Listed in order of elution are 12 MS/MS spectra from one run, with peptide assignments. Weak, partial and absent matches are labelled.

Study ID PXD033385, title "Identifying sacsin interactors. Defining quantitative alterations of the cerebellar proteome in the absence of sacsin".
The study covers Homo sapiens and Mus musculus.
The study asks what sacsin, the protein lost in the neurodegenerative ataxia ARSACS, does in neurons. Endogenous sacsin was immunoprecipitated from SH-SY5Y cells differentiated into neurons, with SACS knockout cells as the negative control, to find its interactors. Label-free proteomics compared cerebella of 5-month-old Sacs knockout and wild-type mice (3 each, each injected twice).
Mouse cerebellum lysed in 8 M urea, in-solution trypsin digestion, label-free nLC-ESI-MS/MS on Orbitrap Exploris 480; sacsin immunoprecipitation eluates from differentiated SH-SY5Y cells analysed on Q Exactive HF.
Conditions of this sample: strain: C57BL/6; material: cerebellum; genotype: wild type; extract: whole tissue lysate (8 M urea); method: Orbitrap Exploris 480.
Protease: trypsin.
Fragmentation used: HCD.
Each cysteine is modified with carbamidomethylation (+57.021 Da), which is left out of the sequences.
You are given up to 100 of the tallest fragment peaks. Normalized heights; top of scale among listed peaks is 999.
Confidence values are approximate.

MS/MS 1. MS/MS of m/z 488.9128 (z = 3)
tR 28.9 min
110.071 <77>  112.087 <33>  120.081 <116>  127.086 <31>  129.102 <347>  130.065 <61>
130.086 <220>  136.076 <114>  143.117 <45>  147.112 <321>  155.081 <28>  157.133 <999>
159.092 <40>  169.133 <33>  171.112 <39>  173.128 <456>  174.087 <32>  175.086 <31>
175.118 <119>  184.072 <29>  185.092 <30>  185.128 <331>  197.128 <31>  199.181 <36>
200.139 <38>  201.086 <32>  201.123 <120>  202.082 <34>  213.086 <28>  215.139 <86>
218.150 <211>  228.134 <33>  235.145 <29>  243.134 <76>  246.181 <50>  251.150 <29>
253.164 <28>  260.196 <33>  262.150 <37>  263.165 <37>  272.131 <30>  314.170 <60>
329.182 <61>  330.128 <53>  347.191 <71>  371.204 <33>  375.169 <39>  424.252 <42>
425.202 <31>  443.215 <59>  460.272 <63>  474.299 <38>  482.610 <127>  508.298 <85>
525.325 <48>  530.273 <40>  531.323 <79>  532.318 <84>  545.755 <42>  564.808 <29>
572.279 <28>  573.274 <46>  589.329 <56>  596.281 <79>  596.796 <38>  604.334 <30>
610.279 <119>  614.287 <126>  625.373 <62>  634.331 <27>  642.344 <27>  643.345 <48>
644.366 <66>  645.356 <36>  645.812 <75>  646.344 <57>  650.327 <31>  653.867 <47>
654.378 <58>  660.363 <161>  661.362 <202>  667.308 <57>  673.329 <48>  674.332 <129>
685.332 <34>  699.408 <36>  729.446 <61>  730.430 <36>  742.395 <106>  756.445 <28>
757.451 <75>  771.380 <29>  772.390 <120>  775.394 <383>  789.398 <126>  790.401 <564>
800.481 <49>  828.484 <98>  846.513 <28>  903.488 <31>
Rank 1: LRMESW[Oxidation]DREVK - 30% / LRM[Oxidation]ESWDREVK - 10% / anything else - 60%
Fragment assignments for the leading candidate: 147.11 = y(1) | 246.18 = y(2) | 531.32 = y(4) | 646.34 = y(5) | 530.27 = b(4) | 545.76 = b(8)++ | 610.28 = b(9)++ | 129.10 = y(1)-H2O | 130.09 = y(1)-NH3 | 253.16 = b(2)-NH3 | 127.09 = b(2)-NH3++ | 112.09 = imm R-NH3 | 159.09 = imm W

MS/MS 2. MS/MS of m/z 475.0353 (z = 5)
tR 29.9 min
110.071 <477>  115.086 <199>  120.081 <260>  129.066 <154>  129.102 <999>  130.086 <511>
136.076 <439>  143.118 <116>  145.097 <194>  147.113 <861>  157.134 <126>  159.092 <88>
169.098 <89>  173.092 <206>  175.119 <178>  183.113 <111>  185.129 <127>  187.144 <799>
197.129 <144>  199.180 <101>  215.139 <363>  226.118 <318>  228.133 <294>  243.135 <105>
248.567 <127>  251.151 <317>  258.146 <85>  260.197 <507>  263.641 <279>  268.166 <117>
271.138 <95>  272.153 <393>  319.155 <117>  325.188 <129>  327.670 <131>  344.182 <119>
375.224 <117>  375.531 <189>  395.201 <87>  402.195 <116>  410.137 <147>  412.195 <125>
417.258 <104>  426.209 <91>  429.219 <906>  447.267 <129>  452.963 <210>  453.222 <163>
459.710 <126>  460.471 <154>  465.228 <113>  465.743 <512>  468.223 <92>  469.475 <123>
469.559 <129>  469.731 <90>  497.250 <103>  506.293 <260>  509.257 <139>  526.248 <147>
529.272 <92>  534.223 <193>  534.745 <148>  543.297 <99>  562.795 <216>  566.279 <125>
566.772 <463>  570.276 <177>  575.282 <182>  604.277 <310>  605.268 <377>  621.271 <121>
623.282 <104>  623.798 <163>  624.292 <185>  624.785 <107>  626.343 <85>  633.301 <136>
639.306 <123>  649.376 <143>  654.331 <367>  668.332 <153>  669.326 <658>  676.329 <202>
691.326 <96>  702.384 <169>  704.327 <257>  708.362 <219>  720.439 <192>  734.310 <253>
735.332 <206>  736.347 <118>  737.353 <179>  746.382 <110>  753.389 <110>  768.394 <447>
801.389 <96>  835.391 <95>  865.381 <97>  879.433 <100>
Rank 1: LRREPYDSDNPQHEEMLLK selected as M+1 - 90%
Fragment assignments: 147.11 = y(1) | 260.20 = y(2) | 187.14 = y(3)++ | 562.80 = y(9)++ | 375.53 = y(9)+++ | 465.74 = b(7)++ | 509.26 = b(8)++ | 566.77 = b(9)++ | 623.80 = b(10)++ | 736.35 = b(12)++ | 704.33 = b(17)+++ | 129.10 = y(1)-H2O | 130.09 = y(1)-NH3 | 110.07 = imm H | 136.08 = imm Y

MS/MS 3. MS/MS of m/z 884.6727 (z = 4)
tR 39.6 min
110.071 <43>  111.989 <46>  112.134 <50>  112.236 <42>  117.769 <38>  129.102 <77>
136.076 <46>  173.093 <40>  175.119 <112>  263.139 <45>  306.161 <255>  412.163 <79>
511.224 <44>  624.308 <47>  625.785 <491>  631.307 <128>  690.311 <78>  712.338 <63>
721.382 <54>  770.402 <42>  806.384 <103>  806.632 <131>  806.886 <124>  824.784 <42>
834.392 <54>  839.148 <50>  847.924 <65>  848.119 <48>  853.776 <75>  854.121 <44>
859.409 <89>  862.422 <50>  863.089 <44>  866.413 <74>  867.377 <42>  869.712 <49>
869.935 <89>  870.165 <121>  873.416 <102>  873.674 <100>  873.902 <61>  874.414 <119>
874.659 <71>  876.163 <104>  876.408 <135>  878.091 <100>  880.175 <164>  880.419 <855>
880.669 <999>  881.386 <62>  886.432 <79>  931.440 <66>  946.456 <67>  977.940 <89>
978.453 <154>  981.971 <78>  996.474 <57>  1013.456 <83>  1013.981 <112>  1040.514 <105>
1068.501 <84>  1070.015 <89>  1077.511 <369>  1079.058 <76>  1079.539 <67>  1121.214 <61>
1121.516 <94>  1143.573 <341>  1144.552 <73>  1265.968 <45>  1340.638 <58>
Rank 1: not identified

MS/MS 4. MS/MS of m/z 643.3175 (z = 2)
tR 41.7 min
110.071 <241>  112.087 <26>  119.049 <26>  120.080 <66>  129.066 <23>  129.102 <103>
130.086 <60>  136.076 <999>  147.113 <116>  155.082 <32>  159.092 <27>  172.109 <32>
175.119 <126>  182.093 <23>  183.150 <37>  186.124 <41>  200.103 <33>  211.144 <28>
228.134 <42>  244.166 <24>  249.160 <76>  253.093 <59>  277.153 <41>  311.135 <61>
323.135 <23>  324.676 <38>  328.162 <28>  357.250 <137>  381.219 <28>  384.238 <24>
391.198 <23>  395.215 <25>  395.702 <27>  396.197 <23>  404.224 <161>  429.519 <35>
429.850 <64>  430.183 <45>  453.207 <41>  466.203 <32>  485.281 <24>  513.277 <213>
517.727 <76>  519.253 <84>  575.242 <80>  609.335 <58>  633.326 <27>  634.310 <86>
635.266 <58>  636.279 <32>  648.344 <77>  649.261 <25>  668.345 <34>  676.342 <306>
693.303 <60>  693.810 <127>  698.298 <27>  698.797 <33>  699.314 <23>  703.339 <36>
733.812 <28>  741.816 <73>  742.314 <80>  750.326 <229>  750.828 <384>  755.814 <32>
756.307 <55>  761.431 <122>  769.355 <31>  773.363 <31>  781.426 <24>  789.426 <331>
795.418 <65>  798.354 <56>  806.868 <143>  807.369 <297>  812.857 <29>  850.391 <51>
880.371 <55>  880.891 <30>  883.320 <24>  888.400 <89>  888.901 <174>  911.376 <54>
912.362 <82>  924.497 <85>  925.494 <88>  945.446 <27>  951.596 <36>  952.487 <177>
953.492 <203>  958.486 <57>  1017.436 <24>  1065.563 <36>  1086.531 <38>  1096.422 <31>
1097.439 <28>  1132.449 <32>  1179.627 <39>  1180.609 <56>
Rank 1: QAQYWHDPIK - 85% / anything else - 15%
Fragment assignments: 147.11 = y(1) | 357.25 = y(3) | 609.34 = y(5) | 795.42 = y(6) | 958.49 = y(7) | 1086.53 = y(8) | 200.10 = b(2) | 328.16 = b(3) | 129.10 = y(1)-H2O | 130.09 = y(1)-NH3 | 182.09 = b(2)-H2O | 311.14 = b(3)-NH3 | 911.38 = b(7)-H2O | 912.36 = b(7)-NH3 | 172.11 = a(2) | 634.31 = precursor-H2O++ | 110.07 = imm H | 136.08 = imm Y | 159.09 = imm W

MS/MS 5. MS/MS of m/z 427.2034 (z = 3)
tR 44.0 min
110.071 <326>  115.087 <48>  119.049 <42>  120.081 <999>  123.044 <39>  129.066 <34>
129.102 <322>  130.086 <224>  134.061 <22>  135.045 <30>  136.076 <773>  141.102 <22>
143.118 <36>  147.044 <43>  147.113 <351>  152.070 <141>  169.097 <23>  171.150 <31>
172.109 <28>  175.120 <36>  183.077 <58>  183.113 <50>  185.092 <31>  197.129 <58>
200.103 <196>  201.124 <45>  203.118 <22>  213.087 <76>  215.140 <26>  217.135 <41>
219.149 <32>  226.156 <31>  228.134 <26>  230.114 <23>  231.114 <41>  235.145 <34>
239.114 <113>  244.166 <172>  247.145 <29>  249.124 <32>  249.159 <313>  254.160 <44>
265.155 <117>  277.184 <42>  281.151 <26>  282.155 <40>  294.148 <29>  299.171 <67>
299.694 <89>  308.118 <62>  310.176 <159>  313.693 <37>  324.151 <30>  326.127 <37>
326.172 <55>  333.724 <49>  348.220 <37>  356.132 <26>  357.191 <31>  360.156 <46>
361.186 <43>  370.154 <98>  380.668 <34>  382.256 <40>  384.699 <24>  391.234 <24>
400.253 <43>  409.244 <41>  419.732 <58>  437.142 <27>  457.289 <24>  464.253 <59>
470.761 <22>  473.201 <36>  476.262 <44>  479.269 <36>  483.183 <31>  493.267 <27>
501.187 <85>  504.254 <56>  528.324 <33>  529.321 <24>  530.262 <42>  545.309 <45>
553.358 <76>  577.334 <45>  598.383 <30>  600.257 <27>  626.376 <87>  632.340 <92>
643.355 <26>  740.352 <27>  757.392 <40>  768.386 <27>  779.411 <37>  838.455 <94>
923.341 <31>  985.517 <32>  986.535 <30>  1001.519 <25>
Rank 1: HTMMFSAT[Dehydrated]FPK - 75% / HTMMFS[Dehydrated]ATFPK - 10%
Fragment assignments for the leading candidate: 147.11 = y(1) | 244.17 = y(2) | 391.23 = y(3) | 545.31 = y(5) | 632.34 = y(6) | 779.41 = y(7) | 239.11 = b(2) | 370.15 = b(3) | 129.10 = y(1)-H2O | 130.09 = y(1)-NH3 | 226.16 = y(2)-H2O | 483.18 = b(4)-H2O | 110.07 = imm H | 120.08 = imm F

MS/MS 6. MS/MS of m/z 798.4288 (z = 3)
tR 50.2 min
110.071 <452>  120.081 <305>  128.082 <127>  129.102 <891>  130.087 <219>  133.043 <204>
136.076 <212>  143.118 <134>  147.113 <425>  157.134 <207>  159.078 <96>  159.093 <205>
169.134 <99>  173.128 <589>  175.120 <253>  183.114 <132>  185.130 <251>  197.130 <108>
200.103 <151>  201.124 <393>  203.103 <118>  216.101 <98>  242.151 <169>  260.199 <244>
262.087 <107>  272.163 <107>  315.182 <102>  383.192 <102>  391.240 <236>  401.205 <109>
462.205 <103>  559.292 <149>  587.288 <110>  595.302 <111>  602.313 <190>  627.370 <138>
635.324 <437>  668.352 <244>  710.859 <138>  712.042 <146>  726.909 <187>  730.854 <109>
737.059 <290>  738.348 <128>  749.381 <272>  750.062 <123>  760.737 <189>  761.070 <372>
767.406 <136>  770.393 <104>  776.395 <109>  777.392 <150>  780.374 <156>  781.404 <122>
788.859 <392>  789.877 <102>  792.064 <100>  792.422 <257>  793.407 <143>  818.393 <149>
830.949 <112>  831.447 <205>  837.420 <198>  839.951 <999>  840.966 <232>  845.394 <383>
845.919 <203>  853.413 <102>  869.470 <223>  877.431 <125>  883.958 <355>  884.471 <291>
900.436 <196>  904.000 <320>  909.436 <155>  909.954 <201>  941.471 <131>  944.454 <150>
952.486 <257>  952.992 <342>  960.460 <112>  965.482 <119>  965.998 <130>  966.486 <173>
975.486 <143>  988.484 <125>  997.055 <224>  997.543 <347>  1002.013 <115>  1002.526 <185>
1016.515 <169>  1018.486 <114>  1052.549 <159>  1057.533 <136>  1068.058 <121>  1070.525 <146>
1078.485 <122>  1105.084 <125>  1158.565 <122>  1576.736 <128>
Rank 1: LASEWKPEIRLPSGSDHVMLK - 99%
Fragment assignments: 147.11 = y(1) | 260.20 = y(2) | 391.24 = y(3) | 627.37 = y(5) | 1070.53 = y(10) | 726.91 = y(13)++ | 839.95 = y(15)++ | 904.00 = y(16)++ | 997.06 = y(17)++ | 1105.08 = y(19)++ | 737.06 = y(19)+++ | 760.74 = y(20)+++ | 185.13 = b(2) | 272.16 = b(3) | 401.21 = b(4) | 587.29 = b(5) | 941.47 = b(8) | 883.96 = b(16)++ | 952.49 = b(17)++ | 1002.01 = b(18)++ | 129.10 = y(1)-H2O | 130.09 = y(1)-NH3 | 830.95 = y(15)-H2O++ | 831.45 = y(15)-NH3++ | 1052.55 = y(18)-H2O++ | 383.19 = b(4)-H2O | 157.13 = a(2) | 559.29 = a(5) | 792.42 = precursor-H2O+++ | 110.07 = imm H | 159.09 = imm W | 761.07 = y(20)+++ isotope | 952.99 = b(17)++ isotope

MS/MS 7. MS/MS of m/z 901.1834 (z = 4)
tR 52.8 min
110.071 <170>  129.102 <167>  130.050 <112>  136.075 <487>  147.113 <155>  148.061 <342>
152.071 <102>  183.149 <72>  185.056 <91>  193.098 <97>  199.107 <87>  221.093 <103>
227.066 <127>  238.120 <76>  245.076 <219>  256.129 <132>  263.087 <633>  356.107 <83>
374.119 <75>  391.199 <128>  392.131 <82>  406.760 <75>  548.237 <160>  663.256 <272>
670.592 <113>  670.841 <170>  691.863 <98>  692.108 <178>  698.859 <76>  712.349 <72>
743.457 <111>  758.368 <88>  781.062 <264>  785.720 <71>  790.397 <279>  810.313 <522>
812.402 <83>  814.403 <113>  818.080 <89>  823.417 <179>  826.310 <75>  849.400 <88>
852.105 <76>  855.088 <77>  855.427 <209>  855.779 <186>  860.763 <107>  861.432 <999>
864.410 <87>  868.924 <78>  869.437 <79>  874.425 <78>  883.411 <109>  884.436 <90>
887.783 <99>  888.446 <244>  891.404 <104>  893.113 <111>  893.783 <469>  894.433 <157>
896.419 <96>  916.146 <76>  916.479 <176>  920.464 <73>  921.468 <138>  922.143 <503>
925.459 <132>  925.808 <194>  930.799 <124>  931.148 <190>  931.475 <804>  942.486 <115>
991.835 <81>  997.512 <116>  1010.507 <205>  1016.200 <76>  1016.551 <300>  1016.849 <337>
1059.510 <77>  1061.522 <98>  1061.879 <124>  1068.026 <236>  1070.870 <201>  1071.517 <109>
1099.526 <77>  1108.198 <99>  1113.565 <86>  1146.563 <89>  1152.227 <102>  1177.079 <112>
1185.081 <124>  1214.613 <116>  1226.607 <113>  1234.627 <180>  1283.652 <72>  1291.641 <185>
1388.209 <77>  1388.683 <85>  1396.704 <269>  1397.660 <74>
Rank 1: IRTKPFPW[Oxidation]GDGNHTLFHNPHVNPLPTGYEDE - 25% / IRTKPFP[Oxidation]WGDGNHTLFHNPHVNPLPTGYEDE - 5% / anything else - 70%
Fragment assignments for the leading candidate: 148.06 = y(1) | 263.09 = y(2) | 392.13 = y(3) | 810.31 = y(7) | 743.46 = b(6) | 1214.61 = b(10) | 812.40 = b(14)++ | 942.49 = b(16)++ | 1068.03 = b(18)++ | 712.35 = b(18)+++ | 1185.08 = b(20)++ | 790.40 = b(20)+++ | 1234.63 = b(21)++ | 823.42 = b(21)+++ | 1291.64 = b(22)++ | 861.43 = b(22)+++ | 893.78 = b(23)+++ | 1396.70 = b(24)++ | 931.48 = b(24)+++ | 997.51 = b(26)+++ | 1070.87 = b(28)+++ | 1152.23 = b(30)+++ | 130.05 = y(1)-H2O | 245.08 = y(2)-H2O | 374.12 = y(3)-H2O | 1059.51 = b(18)-NH3++ | 1388.21 = b(24)-NH3++ | 193.10 = int(GY-CO) | 199.11 = int(PT) | 221.09 = int(GY) | 238.12 = int(PTG-H2O) | 256.13 = int(PTG) | 548.24 = int(PTGYE) | 110.07 = imm H | 136.08 = imm Y

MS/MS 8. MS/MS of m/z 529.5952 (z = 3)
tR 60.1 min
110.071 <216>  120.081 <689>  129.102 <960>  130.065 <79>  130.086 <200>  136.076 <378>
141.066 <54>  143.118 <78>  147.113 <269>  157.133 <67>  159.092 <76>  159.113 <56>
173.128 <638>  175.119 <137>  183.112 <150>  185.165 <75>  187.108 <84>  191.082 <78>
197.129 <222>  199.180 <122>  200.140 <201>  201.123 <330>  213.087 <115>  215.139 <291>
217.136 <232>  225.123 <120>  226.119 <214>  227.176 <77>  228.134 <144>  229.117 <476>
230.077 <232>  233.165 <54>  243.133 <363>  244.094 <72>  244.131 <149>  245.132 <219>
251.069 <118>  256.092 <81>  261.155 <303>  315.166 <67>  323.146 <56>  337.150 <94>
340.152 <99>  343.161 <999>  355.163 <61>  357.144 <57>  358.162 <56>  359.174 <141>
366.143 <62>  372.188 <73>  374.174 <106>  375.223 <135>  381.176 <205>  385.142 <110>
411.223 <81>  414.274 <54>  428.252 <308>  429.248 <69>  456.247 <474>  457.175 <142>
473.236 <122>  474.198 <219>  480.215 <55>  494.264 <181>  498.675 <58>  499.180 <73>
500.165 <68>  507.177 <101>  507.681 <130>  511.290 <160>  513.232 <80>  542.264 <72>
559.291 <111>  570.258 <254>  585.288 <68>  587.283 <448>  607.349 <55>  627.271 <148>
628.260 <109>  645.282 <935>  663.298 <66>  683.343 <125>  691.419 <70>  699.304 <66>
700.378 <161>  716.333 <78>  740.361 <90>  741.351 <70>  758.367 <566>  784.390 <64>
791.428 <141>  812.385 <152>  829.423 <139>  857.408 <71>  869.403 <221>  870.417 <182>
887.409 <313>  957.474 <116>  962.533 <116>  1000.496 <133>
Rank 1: LDNLMLELDGTE[Dehydrated]NK - 65% / LDNLMLELDGT[Dehydrated]ENK - 25%
Fragment assignments for the leading candidate: 147.11 = y(1) | 261.16 = y(2) | 372.19 = y(3) | 473.24 = y(4) | 645.28 = y(6) | 323.15 = y(6)++ | 758.37 = y(7) | 887.41 = y(8) | 1000.50 = y(9) | 229.12 = b(2) | 343.16 = b(3) | 456.25 = b(4) | 587.28 = b(5) | 700.38 = b(6) | 829.42 = b(7) | 129.10 = y(1)-H2O | 130.09 = y(1)-NH3 | 244.13 = y(2)-NH3 | 355.16 = y(3)-NH3 | 513.23 = y(5)-NH3 | 627.27 = y(6)-H2O | 628.26 = y(6)-NH3 | 740.36 = y(7)-H2O | 741.35 = y(7)-NH3 | 869.40 = y(8)-H2O | 570.26 = b(5)-NH3 | 683.34 = b(6)-NH3 | 812.39 = b(7)-NH3 | 201.12 = a(2) | 315.17 = a(3) | 428.25 = a(4) | 559.29 = a(5) | 200.14 = int(NL-CO) | 213.09 = int(TE[Dehydrated]) | 215.14 = int(LE-CO) | 217.14 = int(LM-CO) | 225.12 = int(LE-H2O) | 228.13 = int(NL) | 230.08 = int(DN) | 243.13 = int(LE) | 245.13 = int(LM) | 340.15 = int(ELD-H2O) | 358.16 = int(ELD) | 359.17 = int(NLM) | 374.17 = int(MLE)

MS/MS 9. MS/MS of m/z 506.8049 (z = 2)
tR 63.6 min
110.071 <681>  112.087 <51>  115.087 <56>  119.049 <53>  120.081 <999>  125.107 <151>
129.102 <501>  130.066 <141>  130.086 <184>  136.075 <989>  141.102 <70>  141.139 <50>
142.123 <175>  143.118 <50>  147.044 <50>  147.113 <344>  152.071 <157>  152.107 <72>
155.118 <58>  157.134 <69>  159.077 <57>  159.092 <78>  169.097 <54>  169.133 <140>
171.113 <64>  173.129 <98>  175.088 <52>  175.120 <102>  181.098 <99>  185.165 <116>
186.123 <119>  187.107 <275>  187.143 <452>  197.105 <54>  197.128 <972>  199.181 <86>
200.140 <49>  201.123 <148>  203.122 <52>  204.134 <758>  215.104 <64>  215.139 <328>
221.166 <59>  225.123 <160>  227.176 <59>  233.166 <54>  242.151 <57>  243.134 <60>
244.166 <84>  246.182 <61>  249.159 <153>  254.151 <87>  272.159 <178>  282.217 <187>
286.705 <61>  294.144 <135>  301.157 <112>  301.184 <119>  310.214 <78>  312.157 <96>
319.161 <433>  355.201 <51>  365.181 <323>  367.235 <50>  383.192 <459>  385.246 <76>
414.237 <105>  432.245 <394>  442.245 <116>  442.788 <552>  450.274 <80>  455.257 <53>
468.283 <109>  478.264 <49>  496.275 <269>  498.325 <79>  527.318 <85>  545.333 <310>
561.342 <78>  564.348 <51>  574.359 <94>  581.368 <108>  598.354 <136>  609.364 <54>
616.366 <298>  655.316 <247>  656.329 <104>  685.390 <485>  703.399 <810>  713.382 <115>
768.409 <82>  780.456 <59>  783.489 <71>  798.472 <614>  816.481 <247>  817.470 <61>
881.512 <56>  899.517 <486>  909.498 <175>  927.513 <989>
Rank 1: LTLS[Dehydrated]ALLDGK - 75% / LT[Dehydrated]LSALLDGK - 5% / anything else - 20%
Fragment assignments for the leading candidate: 147.11 = y(1) | 204.13 = y(2) | 319.16 = y(3) | 432.25 = y(4) | 545.33 = y(5) | 616.37 = y(6) | 685.39 = y(7) | 798.47 = y(8) | 899.52 = y(9) | 215.14 = b(2) | 468.28 = b(5) | 581.37 = b(6) | 129.10 = y(1)-H2O | 130.09 = y(1)-NH3 | 186.12 = y(2)-H2O | 187.11 = y(2)-NH3 | 414.24 = y(4)-H2O | 527.32 = y(5)-H2O | 598.35 = y(6)-H2O | 780.46 = y(8)-H2O | 881.51 = y(9)-H2O | 197.13 = b(2)-H2O | 310.21 = b(3)-H2O | 450.27 = b(5)-H2O | 187.14 = a(2) | 254.15 = int(LS[Dehydrated]A) | 355.20 = int(TLS[Dehydrated]A) | 367.24 = int(LS[Dehydrated]AL)

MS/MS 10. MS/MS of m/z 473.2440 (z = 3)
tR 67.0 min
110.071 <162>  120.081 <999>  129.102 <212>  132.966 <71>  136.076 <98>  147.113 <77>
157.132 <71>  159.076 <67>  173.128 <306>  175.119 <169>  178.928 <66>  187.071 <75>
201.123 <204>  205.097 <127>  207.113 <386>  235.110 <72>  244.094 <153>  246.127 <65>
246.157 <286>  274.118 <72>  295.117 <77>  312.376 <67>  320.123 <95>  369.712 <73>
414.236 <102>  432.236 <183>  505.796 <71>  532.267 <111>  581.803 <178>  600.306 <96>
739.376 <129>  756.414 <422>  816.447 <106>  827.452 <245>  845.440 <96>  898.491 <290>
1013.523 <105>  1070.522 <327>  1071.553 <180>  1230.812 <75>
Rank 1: LSFGDAAQT[Dehydrated]LWAR - 85% / anything else - 15%
Fragment assignments: 175.12 = y(1) | 246.16 = y(2) | 432.24 = y(3) | 756.41 = y(6) | 827.45 = y(7) | 898.49 = y(8) | 1013.52 = y(9) | 201.12 = b(2) | 600.31 = y(11)-H2O++ | 173.13 = a(2) | 159.08 = int(DA-CO) | 187.07 = int(DA) | 205.10 = int(FG) | 207.11 = int(SF-CO) | 235.11 = int(SF) | 244.09 = int(GDA) | 320.12 = int(FGD) | 120.08 = imm F

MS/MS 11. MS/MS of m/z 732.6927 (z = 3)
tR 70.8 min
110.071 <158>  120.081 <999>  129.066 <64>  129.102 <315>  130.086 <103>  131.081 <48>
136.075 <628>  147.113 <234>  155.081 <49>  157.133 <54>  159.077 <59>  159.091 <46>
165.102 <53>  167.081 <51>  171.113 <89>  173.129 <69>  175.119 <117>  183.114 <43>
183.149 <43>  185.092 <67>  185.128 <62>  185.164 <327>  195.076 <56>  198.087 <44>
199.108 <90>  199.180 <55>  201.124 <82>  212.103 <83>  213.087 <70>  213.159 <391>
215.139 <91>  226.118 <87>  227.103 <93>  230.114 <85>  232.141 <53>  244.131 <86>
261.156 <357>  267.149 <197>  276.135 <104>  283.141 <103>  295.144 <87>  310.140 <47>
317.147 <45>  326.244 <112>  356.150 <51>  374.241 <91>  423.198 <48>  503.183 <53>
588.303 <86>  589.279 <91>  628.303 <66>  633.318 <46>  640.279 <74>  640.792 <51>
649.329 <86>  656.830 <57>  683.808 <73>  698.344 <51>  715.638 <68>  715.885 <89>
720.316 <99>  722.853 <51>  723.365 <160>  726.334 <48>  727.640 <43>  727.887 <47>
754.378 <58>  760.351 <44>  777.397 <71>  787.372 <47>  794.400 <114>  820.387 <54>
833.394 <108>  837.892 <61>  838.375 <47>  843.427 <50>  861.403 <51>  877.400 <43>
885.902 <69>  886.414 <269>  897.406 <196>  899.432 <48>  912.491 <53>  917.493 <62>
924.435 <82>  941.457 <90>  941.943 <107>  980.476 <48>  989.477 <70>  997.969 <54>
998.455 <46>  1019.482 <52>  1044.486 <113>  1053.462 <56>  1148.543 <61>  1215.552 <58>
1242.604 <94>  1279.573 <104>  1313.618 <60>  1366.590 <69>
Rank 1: VLLFQTQSPEEM[Oxidation]QGW[Dioxidation]INK - 85% / anything else - 15%
Fragment assignments: 147.11 = y(1) | 261.16 = y(2) | 131.08 = y(2)++ | 374.24 = y(3) | 649.33 = y(5) | 777.40 = y(6) | 924.44 = y(7) | 1053.46 = y(8) | 1279.57 = y(10) | 640.28 = y(10)++ | 1366.59 = y(11) | 683.81 = y(11)++ | 213.16 = b(2) | 326.24 = b(3) | 917.49 = b(8) | 129.10 = y(1)-H2O | 130.09 = y(1)-NH3 | 244.13 = y(2)-NH3 | 760.35 = y(6)-NH3 | 185.16 = a(2) | 317.15 = int(TQS) | 503.18 = int(PEEM[Oxidation]) | 120.08 = imm F | 159.09 = imm W

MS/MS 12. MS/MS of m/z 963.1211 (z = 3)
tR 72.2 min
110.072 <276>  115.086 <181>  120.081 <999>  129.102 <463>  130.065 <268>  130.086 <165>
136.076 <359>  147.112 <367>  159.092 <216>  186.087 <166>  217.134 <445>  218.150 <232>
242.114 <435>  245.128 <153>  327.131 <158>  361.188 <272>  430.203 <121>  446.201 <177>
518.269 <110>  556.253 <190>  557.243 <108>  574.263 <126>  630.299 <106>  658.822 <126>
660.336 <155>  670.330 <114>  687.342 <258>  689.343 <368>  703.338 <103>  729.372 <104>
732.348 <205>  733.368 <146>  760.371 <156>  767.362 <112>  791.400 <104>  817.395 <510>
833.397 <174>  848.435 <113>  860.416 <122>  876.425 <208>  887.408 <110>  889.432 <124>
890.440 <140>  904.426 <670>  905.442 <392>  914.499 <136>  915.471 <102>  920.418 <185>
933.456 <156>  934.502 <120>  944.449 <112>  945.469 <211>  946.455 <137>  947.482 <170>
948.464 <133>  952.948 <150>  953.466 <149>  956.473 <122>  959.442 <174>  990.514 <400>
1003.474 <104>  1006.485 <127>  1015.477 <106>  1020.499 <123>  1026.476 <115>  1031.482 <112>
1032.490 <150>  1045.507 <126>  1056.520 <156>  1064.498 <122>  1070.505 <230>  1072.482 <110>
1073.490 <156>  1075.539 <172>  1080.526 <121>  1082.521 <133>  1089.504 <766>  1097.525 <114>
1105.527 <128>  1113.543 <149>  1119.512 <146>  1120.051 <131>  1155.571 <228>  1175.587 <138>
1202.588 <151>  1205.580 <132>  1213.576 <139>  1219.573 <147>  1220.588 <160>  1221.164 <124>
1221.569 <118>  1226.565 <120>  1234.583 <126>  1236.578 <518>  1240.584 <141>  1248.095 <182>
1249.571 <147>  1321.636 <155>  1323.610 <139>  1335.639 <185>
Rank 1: SGPFGQVFRP[Oxidation]DNFIFGQCGAGNNWAK - 25% / anything else - 75%
Fragment assignments: 147.11 = y(1) | 218.15 = y(2) | 518.27 = y(4) | 689.34 = y(6) | 760.37 = y(7) | 817.40 = y(8) | 1221.57 = y(21)++ | 1323.61 = y(23)++ | 242.11 = b(3) | 446.20 = b(5) | 574.26 = b(6) | 1064.50 = b(19)++ | 129.10 = y(1)-H2O | 130.09 = y(1)-NH3 | 556.25 = b(6)-H2O | 557.24 = b(6)-NH3 | 1119.51 = b(21)-H2O++ | 186.09 = int(GAG) | 120.08 = imm F | 159.09 = imm W